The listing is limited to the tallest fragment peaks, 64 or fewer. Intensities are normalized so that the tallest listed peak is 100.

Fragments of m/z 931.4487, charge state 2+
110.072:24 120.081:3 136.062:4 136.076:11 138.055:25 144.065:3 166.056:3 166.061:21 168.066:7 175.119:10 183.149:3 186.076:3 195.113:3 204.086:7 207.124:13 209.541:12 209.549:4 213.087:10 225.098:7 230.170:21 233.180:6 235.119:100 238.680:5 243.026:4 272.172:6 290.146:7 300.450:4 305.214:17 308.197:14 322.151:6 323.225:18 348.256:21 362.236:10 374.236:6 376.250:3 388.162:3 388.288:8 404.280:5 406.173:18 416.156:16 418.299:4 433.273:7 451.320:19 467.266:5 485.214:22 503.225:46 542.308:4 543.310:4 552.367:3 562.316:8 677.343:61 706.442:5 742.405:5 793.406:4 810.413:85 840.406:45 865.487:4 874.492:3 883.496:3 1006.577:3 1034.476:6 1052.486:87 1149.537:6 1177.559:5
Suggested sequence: [+304.2071]-GAEDYPDPPIPHSY
Posterior probability: 0.99
Elemental formula: C79[13C]7H121N17[15N]2O27 | Monoisotopic mass: 1860.8855 Da | Precursor error: -1.4 ppm | From protein: Sorbin and SH3 domain-containing protein 2 (SORBS2, O94875) | Residues: 1003-1016 | Protein's organism: Homo sapiens | Residues whose order the peaks leave open: P6-D7, P9-I10, H12-Y14
Peaks accounted for: 110.072: H immonium | 136.076: Y immonium | 195.113: internal PP | 207.124: internal PH-CO | 213.087: internal PD | 225.098: internal HS | 235.119: internal PH | 305.214: cleaved tag | 308.197: internal PPI | 322.151: internal PHS | 362.236: b1+ | 388.162: y3-H2O+ | 406.173: y3+ | 433.273: b2+ | 485.214: y4-H2O+ | 503.225: y4+ | 542.308: internal PPIPH | 562.316: b3+ | 677.343: b4+ | 810.413: y7+ | 840.406: b5+ | 1034.476: b7-H2O+ | 1052.486: b7+ | 1149.537: b8+

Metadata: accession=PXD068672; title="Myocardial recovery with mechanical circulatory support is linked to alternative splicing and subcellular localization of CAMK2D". The sample was sourced from Homo sapiens. The study looks for molecular signatures of myocardial recovery after left ventricular assist device (LVAD) support in heart failure. Paired pre- and post-LVAD left ventricular samples from responders and non-responders, plus non-failing control hearts, were profiled by TMTpro quantitative proteomics and phosphoproteomics. Sample conditions: material: left ventricular myocardium. Protease used: trypsin. Instrument | Q Exactive HF-X. Note that fragments of known charge are reported as if singly charged.